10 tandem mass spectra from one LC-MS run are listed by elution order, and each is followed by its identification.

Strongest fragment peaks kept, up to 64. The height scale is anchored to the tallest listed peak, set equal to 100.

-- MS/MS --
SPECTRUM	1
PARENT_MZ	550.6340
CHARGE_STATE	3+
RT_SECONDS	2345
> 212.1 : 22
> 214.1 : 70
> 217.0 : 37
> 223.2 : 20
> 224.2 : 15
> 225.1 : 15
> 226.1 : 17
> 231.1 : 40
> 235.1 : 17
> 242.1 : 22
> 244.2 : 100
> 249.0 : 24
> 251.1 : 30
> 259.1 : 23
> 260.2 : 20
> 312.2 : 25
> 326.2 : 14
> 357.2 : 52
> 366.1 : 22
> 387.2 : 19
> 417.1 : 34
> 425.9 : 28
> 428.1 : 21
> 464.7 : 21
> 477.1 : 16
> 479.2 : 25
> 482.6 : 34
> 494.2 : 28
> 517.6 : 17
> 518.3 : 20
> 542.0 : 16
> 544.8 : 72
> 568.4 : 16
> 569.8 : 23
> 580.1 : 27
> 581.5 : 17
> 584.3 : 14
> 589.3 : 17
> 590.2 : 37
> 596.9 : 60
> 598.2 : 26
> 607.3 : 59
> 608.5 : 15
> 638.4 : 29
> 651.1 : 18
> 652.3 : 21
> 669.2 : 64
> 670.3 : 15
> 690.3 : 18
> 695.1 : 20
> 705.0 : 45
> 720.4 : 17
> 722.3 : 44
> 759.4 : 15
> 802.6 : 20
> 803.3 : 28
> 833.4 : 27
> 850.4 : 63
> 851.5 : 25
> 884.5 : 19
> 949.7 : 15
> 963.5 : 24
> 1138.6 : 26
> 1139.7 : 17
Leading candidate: QISEGTAIQDIHLPK
P(correct): 0.99
Elemental formula: C72H120N20O24; Measured neutral mass: 1648.880 Da; Order not fixed by the main ion series: Q1-I2, S3-E4, P14-K15
Peak identities: [(244.2, "y(2)"), (544.8, "parent-H2O 3+"), (214.1, "a(2)"), (850.4, "y(7)"), (596.9, "y(11) 2+"), (607.3, "y(5)"), (357.2, "y(3)"), (705.0, "y(13) 2+"), (722.3, "y(6)"), (482.6, "y(8) 2+"), (638.4, "b(12)-H2O 2+"), (425.9, "y(7) 2+"), (494.2, "y(4)"), (833.4, "y(7)-NH3"), (851.5, "y(7) isotope"), (963.5, "y(8)"), (569.8, "b(11)-H2O 2+"), (242.1, "b(2)"), (464.7, "b(9) 2+"), (518.3, "y(9) 2+"), (226.1, "y(2)-H2O"), (568.4, "y(10) 2+"), (608.5, "y(5) isotope")]

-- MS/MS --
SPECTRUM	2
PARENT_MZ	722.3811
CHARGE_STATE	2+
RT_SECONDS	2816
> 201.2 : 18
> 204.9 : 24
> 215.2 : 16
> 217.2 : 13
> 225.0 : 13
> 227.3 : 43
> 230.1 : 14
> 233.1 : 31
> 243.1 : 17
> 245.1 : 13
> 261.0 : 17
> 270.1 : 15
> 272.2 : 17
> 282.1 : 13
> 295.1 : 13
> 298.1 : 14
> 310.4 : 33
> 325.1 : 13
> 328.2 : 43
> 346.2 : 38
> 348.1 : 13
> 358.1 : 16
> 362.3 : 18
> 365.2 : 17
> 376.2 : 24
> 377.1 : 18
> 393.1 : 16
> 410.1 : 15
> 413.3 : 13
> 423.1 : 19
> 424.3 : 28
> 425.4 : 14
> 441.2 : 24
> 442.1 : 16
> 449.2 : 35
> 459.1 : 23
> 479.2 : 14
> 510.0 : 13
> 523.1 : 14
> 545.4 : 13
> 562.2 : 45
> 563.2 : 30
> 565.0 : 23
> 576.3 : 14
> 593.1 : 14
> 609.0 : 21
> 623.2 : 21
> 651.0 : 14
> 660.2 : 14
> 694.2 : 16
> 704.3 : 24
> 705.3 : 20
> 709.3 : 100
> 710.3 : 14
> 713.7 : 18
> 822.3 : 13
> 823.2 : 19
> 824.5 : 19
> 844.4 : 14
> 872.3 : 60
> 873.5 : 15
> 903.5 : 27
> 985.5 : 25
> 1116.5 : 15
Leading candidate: LLTMLYPYSTGGK
P(correct): 0.99
Elemental formula: C67H106N14O19S; Measured neutral mass: 1442.748 Da; Order not fixed by the main ion series: P7-Y8, G11-K13
Peak identities: [(709.3, "y(7)"), (872.3, "y(8)"), (328.2, "b(3)"), (227.3, "b(2)"), (449.2, "y(5)"), (985.5, "y(9)"), (441.2, "b(4)-H2O"), (459.1, "b(4)"), (362.3, "y(4)"), (261.0, "y(3)"), (243.1, "y(3)-H2O"), (1116.5, "y(10)"), (873.5, "y(8) isotope"), (710.3, "y(7) isotope")]

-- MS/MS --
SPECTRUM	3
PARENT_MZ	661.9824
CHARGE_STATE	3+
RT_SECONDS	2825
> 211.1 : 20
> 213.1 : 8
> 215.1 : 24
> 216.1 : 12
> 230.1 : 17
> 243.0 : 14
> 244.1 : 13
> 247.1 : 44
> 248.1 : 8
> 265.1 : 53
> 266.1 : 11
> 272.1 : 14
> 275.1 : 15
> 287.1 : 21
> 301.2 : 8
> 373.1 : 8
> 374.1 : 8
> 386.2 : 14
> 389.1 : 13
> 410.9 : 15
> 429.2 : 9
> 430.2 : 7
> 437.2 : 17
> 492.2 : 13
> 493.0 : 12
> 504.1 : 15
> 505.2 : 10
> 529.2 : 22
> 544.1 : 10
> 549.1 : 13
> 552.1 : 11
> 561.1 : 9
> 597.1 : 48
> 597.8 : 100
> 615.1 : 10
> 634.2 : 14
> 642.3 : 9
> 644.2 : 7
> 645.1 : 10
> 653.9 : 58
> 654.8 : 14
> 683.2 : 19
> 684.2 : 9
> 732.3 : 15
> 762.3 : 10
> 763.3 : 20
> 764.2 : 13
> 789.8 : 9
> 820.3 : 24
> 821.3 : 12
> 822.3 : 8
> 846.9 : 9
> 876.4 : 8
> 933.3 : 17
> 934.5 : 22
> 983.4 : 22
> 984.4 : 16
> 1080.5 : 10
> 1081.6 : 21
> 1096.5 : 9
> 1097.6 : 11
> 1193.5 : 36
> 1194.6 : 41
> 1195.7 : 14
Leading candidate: EYNDGVLPLYHMDVYR
P(correct): 0.99
Elemental formula: C90H130N22O27S; Measured neutral mass: 1982.925 Da; Order not fixed by the main ion series: E1-N3, G5-V6, V14-R16
Peak identities: [(597.8, "y(9) 2+"), (653.9, "y(10) 2+"), (265.1, "a(2)"), (1193.5, "y(9)"), (820.3, "y(6)"), (983.4, "y(7)"), (763.3, "a(7)"), (683.2, "y(5)"), (437.2, "y(3)"), (984.4, "y(7) isotope"), (732.3, "y(12) 2+"), (410.9, "y(6) 2+"), (275.1, "b(2)-H2O"), (504.1, "b(4)-H2O"), (389.1, "b(3)-H2O"), (492.2, "y(7) 2+ or b(9)-H2O 2+"), (821.3, "y(6) isotope"), (552.1, "y(4)"), (789.8, "y(13) 2+"), (642.3, "b(11)-H2O 2+"), (684.2, "y(5) isotope"), (1096.5, "y(8)")]

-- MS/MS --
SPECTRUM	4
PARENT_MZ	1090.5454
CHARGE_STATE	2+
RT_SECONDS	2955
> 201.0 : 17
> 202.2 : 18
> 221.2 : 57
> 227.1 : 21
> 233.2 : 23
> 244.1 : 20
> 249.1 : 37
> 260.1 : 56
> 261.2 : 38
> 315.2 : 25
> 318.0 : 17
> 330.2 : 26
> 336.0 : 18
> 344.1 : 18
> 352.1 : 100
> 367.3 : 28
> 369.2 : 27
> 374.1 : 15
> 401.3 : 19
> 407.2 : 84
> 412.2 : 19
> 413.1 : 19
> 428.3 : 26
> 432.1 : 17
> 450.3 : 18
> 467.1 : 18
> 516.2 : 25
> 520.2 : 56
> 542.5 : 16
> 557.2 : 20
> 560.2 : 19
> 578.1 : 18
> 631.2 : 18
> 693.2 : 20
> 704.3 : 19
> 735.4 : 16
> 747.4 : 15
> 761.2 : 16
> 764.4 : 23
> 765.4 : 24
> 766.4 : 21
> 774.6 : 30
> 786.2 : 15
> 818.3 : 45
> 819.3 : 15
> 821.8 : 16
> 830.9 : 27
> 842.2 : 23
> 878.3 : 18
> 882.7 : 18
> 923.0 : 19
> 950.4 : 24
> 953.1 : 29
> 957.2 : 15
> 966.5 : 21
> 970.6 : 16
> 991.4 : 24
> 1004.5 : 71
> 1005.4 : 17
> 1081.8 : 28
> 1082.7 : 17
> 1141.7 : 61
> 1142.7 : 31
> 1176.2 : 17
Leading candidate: TFSNQADGFAHGEGAGILFLK
P(correct): 0.99
Elemental formula: C99H146N26O30; Measured neutral mass: 2179.076 Da; Order not fixed by the main ion series: T1-F2, A6-D7, G8-A10, G12-E13, A15-I17, L20-K21
Peak identities: [(407.2, "y(3)"), (1004.5, "y(10)"), (1141.7, "y(11)"), (221.2, "a(2)"), (260.1, "y(2)"), (520.2, "y(4)"), (818.3, "y(8)"), (249.1, "b(2)"), (1142.7, "y(11) isotope"), (950.4, "b(9)-H2O"), (764.4, "b(7)"), (966.5, "y(19) 2+"), (923.0, "y(18) 2+"), (560.2, "b(5)-H2O"), (450.3, "b(4)"), (578.1, "b(5)"), (631.2, "b(6)-H2O"), (336.0, "b(3)"), (1005.4, "y(10) isotope"), (432.1, "b(4)-H2O"), (318.0, "b(3)-H2O"), (1176.2, "b(11)"), (761.2, "y(7)"), (819.3, "y(8) isotope")]

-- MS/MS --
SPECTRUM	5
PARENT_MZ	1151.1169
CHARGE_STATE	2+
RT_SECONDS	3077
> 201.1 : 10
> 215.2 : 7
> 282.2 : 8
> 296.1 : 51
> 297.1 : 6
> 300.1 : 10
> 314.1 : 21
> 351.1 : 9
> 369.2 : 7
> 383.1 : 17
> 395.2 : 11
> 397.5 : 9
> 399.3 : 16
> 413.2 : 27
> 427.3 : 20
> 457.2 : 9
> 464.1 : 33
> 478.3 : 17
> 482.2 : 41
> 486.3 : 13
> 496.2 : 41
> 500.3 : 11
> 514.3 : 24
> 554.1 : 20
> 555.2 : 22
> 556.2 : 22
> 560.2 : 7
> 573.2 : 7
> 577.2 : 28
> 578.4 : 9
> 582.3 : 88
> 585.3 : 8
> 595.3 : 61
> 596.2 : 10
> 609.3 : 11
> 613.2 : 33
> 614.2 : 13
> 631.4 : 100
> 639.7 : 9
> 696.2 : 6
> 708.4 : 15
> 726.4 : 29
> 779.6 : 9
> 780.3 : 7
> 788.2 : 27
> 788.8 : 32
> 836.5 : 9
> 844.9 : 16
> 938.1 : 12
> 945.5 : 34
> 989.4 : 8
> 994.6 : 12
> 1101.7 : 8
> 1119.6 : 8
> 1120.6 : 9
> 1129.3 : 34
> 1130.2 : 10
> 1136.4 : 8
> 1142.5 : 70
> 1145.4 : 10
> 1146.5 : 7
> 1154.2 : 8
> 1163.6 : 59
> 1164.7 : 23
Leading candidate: VTIISVIPSIDTGVC(cam)DAQTRR
P(correct): 0.99
Elemental formula: C97H169N29O33S; Measured neutral mass: 2300.219 Da; Order not fixed by the main ion series: P8-I10, T12-D16, Q18-R21
Peak identities: [(631.4, "y(5)"), (582.3, "y(10) 2+"), (1142.5, "parent-H2O 2+"), (595.3, "b(6)-H2O"), (1163.6, "y(10)"), (296.1, "b(3)-H2O"), (496.2, "b(5)-H2O"), (613.2, "b(6)"), (788.8, "y(14) 2+"), (726.4, "b(7)"), (514.3, "b(5)"), (1164.7, "y(10) isotope"), (314.1, "b(3)"), (427.3, "b(4)"), (399.3, "a(4)"), (844.9, "y(15) 2+"), (708.4, "b(7)-H2O"), (614.2, "b(6) isotope"), (486.3, "a(5)"), (938.1, "y(17) 2+"), (994.6, "y(18) 2+"), (201.1, "b(2)"), (596.2, "b(6)-H2O isotope"), (1145.4, "y(10)-H2O"), (1120.6, "b(11)-H2O"), (639.7, "y(11) 2+"), (585.3, "a(6)"), (1101.7, "y(20) 2+"), (573.2, "y(10)-H2O 2+"), (560.2, "y(4)")]

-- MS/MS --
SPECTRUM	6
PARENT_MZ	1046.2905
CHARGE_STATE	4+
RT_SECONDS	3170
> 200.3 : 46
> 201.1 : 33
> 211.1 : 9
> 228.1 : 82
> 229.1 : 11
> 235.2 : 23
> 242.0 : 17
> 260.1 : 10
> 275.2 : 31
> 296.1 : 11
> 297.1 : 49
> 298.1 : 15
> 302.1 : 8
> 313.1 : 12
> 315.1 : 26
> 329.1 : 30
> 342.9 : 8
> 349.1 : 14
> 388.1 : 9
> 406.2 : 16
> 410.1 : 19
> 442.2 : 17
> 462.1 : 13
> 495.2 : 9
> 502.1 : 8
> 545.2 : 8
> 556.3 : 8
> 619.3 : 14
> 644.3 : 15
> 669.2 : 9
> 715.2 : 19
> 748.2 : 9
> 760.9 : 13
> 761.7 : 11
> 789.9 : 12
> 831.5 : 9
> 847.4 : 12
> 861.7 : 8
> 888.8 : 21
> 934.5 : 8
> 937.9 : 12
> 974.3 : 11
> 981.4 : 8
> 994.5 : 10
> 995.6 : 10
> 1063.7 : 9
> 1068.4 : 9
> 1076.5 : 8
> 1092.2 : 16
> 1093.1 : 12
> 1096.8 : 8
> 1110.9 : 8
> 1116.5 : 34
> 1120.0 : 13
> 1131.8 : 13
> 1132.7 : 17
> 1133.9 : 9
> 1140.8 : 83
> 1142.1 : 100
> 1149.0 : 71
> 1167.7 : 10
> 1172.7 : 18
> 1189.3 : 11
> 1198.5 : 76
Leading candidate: NISIQLAPHNITVNC(cam)LNPGFIATDRYHQFVENVMKK
P(correct): 0.90
Elemental formula: C186H293N53O53S2; Measured neutral mass: 4181.133 Da; Order not fixed by the main ion series: N1-I2, I4-Q5, L6-N10, I11-N17, G19-D24, R25-Q28, N32-V33
Peak identities: [(1140.8, "y(19) 2+"), (228.1, "b(2)"), (297.1, "b(3)-H2O"), (275.2, "y(2)"), (315.1, "b(3)"), (406.2, "y(3)"), (1092.2, "y(18) 2+"), (619.3, "y(5)"), (760.9, "y(19) 3+"), (847.4, "y(7)"), (789.9, "y(12) 2+"), (994.5, "y(8)"), (211.1, "b(2)-NH3"), (748.2, "y(6)"), (1063.7, "y(17) 2+ or b(28) 3+"), (556.3, "b(5)"), (545.2, "b(10) 2+")]

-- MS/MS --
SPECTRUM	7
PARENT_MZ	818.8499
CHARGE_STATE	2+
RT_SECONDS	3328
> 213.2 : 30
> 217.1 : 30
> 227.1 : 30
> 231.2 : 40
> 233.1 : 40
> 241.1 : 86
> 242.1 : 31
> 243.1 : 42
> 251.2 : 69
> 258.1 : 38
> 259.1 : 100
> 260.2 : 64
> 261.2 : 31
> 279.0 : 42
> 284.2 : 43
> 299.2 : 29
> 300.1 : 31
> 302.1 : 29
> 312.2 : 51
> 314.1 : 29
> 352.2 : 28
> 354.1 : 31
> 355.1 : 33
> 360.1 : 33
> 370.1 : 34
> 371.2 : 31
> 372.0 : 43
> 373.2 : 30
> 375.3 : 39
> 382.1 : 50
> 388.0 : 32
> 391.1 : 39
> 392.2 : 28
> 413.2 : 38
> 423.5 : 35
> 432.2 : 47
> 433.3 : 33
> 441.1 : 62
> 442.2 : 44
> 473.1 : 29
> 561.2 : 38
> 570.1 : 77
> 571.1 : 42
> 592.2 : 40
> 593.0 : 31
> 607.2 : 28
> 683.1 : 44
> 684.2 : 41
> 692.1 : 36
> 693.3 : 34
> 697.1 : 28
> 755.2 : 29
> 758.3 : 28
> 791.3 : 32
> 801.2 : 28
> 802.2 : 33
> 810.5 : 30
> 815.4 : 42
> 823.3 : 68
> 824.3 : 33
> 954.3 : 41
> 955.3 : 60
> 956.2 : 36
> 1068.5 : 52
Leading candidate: (pyro)-QAEEELMMMEGDLK
P(correct): 0.99
Elemental formula: C67H109N15O26S3; Measured neutral mass: 1635.685 Da; Order not fixed by the main ion series: Q1-E3, D12-K14
Peak identities: [(570.1, "b(5)"), (823.3, "y(7)"), (441.1, "b(4)"), (312.2, "b(3)"), (432.2, "y(4)"), (683.1, "b(6)"), (284.2, "a(3)"), (954.3, "y(8)"), (375.3, "y(3)"), (561.2, "y(5)"), (692.1, "y(6)"), (824.3, "y(7) isotope")]

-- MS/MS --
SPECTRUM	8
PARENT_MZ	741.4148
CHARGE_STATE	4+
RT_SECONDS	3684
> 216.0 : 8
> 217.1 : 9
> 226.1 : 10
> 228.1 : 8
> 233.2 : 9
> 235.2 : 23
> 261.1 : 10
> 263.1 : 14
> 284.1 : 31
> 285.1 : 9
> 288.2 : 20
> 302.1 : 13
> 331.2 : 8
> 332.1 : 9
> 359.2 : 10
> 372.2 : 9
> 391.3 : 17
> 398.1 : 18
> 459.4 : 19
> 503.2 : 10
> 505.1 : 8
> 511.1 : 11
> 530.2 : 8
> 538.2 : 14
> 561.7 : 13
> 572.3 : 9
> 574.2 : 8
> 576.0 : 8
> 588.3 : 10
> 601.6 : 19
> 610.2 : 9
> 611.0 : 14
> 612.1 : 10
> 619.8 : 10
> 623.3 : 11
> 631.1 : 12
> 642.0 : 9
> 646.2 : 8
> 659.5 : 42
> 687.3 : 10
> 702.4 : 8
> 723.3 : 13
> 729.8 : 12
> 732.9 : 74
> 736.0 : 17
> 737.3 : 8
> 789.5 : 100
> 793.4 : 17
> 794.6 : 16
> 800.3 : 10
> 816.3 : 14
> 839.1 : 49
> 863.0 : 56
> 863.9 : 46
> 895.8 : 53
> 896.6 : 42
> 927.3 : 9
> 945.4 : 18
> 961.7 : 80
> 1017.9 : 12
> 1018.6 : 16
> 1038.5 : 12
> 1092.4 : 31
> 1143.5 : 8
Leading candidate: IAHSTLLGMTNVPATQLAETLIDISPKK
P(correct): 0.90
Elemental formula: C131H224N34O41S; Measured neutral mass: 2961.630 Da; Order not fixed by the main ion series: I1-L6, L7-G8, M9-V12, P13-A18, E19-L21, P26-K28
Peak identities: [(863.0, "y(16) 2+"), (459.4, "y(4)"), (793.4, "b(8)"), (623.3, "b(6)"), (687.3, "y(6)"), (619.8, "b(12) 2+"), (800.3, "y(7)"), (372.2, "y(3)"), (572.3, "y(5)"), (1143.5, "y(10)")]

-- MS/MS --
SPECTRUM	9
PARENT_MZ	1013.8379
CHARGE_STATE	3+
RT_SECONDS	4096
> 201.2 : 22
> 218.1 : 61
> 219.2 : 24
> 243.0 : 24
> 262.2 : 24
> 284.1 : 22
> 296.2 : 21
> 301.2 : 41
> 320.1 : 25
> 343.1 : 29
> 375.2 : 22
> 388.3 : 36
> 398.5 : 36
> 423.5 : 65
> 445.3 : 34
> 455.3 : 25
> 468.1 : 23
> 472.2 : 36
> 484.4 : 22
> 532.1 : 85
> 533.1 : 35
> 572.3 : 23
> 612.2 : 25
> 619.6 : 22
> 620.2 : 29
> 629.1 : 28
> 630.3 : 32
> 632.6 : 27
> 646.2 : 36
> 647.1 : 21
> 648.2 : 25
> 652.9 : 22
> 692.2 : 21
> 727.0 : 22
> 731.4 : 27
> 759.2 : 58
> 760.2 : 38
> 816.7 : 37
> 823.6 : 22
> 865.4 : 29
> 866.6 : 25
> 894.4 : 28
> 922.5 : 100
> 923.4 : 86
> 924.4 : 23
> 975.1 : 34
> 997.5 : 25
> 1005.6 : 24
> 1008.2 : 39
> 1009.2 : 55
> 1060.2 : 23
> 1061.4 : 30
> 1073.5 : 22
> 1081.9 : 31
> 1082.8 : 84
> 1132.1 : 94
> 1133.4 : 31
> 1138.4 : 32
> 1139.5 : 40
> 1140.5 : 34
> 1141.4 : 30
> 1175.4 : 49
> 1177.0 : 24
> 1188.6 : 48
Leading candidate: RYPDNIYPNMETLEELTDRLMGGLAK
P(correct): 0.99
Elemental formula: C132H211N35O43S2; Measured neutral mass: 3038.492 Da; Order not fixed by the main ion series: R1-Y2, P3-D4, P8-N9, M10-L16, T17-D18, R19-M21, G23-L24, A25-K26
Peak identities: [(922.5, "b(7)"), (532.1, "b(4)"), (423.5, "y(8) 2+"), (218.1, "y(2)"), (759.2, "b(6)"), (388.3, "y(4)"), (646.2, "b(5)"), (533.1, "b(4) isotope"), (445.3, "y(5)"), (1133.4, "b(9)"), (1061.4, "y(10)"), (894.4, "a(7)"), (731.4, "a(6)"), (320.1, "b(2)"), (201.2, "y(2)-NH3")]

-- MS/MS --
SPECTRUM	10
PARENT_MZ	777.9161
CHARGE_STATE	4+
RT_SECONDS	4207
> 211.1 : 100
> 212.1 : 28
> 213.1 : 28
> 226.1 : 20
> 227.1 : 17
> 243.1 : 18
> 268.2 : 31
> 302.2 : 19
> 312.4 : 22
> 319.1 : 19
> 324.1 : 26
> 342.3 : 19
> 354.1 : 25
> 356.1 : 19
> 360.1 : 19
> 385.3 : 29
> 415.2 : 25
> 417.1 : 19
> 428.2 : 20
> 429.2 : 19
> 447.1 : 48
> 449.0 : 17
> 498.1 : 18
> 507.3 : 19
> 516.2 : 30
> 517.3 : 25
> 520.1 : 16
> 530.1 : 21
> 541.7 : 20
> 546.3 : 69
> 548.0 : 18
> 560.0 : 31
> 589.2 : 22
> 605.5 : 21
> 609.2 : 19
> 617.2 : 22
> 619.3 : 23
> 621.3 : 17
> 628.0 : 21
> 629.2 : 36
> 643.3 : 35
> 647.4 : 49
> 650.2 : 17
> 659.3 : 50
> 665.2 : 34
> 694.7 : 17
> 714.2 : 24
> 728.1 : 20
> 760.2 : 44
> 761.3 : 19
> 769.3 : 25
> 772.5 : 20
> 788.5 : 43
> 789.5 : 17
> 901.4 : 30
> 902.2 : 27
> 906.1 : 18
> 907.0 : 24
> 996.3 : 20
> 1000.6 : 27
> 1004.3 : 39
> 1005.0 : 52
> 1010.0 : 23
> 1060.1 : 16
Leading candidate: LTIGYVPQQISSFNAGFPSTVLELVQSGR
P(correct): 0.90
Elemental formula: C141H222N36O43; Measured neutral mass: 3107.635 Da; Order not fixed by the main ion series: L1-G4, Y5-V6, P7-F17, P18-S19, T20-V21, S27-R29
Peak identities: [(546.3, "y(5)"), (1005.0, "b(19) 2+"), (659.3, "y(6)"), (647.4, "b(6)"), (447.1, "y(4)"), (788.5, "y(7)"), (643.3, "y(12) 2+"), (901.4, "y(8)"), (385.3, "b(4)"), (1000.6, "y(9) or b(9)"), (319.1, "y(3)"), (789.5, "y(7) isotope")]

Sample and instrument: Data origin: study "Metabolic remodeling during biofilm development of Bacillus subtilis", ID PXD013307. organism=Bacillus subtilis subsp. subtilis NCIB 3610 = ATCC 6051 = DSM 10. Recorded for this sample: strain: NCIB 3610; material: pellicle biofilm cells; time: 28 h. Digested with trypsin. Dissociation method: HCD. Low-resolution MS/MS; allow 0.5 m/z on fragment masses.